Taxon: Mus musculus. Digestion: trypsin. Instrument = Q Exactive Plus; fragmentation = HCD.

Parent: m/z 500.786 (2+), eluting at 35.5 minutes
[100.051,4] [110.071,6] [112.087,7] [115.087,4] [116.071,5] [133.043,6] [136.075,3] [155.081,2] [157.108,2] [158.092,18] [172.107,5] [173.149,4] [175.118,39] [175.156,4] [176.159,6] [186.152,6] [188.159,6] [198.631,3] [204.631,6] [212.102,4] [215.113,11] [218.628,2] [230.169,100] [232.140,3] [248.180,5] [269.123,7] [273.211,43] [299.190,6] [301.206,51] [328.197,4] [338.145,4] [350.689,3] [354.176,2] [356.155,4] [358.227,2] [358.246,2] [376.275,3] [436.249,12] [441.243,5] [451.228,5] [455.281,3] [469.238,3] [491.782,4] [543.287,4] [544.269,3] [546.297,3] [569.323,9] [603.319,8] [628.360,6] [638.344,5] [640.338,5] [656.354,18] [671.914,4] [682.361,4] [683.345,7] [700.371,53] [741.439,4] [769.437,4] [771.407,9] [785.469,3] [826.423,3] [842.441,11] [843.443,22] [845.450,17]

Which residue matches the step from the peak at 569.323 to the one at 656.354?
The difference is 87.031, which corresponds to serine (S), residue mass 87.032.

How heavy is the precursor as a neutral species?
999.557 Da; that is (m/z − 1.00728) times 2.

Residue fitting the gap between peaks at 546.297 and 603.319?
Observed difference: 57.022. Matching residue: glycine (G). Residue mass: 57.021.

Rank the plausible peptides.
[TMT6plex]-APGGGSLGR, 0.99

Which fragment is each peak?
230.169 intact tag | 700.371 y8+ | 301.206 b1+ | 273.211 a1+ | 175.118 y1+ | 656.354 b6+ | 158.092 y1-NH3+ | 215.113 y2-NH3+ | 569.323 b5+ | 603.319 y7+ | 112.087 imm(R-NH3) | 683.345 y8-NH3+ | 269.123 internal-PGGG | 628.360 a6+ | 638.344 b6-H2O+ | 769.437 b7+ | 356.155 internal-PGGGS | 741.439 a7+ | 491.782 precursor-H2O++ | 212.102 internal-PGG | 682.361 y8-H2O+ | 328.197 y3-NH3+ | 350.689 y8++ | 455.281 b3+ | 232.140 y2+ | 546.297 y6+ | 469.238 internal-PGGGSL | 157.108 y1-H2O+ | 155.081 internal-PG

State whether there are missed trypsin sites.
It has none.